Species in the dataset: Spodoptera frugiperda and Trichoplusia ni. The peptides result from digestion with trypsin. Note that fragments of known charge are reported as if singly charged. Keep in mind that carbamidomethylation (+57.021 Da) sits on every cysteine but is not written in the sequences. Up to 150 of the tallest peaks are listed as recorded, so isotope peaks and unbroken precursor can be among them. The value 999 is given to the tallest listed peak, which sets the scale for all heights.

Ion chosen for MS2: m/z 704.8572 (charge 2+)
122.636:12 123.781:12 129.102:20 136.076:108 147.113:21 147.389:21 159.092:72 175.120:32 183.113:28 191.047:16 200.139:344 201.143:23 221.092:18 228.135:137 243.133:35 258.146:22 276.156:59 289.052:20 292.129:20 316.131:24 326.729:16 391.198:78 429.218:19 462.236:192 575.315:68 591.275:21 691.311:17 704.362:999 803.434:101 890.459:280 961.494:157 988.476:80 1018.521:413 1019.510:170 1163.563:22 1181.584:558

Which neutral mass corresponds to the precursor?
1407.700 Da, i.e. (m/z − 1.00728) × 2.

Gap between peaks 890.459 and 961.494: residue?
Gap 71.035: alanine (A), residue mass 71.037.

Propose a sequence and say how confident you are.
NLYGASVEATVER
Confidence in the match: near certain
Other contenders: n/a

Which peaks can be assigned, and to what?
136.076 -> immonium Y | 175.120 -> y1 | 200.139 -> a2 | 201.143 -> a2 iso1 | 221.092 -> internal-YG | 228.135 -> b2 | 258.146 -> internal-ASV | 292.129 -> internal-YGA | 391.198 -> b3 | 575.315 -> y5 | 803.434 -> y7 | 890.459 -> y8 | 961.494 -> y9 | 988.476 -> b10-H2O | 1018.521 -> y10 | 1163.563 -> y11-H2O | 1181.584 -> y11

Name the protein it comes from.
Intermembrane lipid transfer protein Vps13 (LOC118268319, A0A9R0EA62, Spodoptera frugiperda), residues 73 to 85 (other genes whose proteins hold it: 1).

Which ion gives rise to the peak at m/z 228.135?
The ion b2 gives the peak at m/z 228.135; it corresponds to the first 2 residues (NL), charge 1+.

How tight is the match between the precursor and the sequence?
Calc. m/z 704.8570, error +0.3 ppm.